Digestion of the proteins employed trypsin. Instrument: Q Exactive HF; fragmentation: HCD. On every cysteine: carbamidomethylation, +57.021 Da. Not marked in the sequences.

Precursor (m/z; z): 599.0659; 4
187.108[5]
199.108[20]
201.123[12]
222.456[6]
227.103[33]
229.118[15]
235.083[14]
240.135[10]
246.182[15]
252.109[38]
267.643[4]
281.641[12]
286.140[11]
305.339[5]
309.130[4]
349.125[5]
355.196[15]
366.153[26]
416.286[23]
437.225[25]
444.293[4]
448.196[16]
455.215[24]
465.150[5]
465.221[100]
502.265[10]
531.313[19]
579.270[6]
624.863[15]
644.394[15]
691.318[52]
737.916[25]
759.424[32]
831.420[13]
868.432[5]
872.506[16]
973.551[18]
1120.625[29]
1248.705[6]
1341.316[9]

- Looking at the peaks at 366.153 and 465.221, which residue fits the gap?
  The residue mass of valine (V) is 99.068, which matches the gap of 99.068.

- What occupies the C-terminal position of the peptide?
  Lysine, K.

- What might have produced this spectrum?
  NHGGVPEIDPEKFTLDIDGLVK
Estimated probability: 99%
Could also be: -

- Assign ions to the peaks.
  465.22 = b5 | 691.32 = b7 | 252.11 = b2 | 227.10 = internal-PE | 759.42 = y7 | 1120.63 = y10 | 366.15 = b4 | 437.23 = a5 | 737.92 = y13(2+) | 455.22 = internal-PEID | 416.29 = y4 | 199.11 = internal-PE-CO | 531.31 = y5 | 973.55 = y9 | 872.51 = y8 | 448.20 = b5-NH3 | 644.39 = y6 | 229.12 = internal-ID | 624.86 = y11(2+) | 355.20 = internal-PEK | 246.18 = y2 | 235.08 = b2-NH3 | 201.12 = internal-ID-CO | 281.64 = b6(2+) | 286.14 = internal-IDG | 502.27 = internal-PEKF | 1248.71 = y11 | 349.13 = b4-NH3 | 309.13 = b3

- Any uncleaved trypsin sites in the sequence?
  1 in total, after K12.

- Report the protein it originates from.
  Sulfite oxidase (BJF96_g10197, A0A2J8CWI5), residues 135 to 156.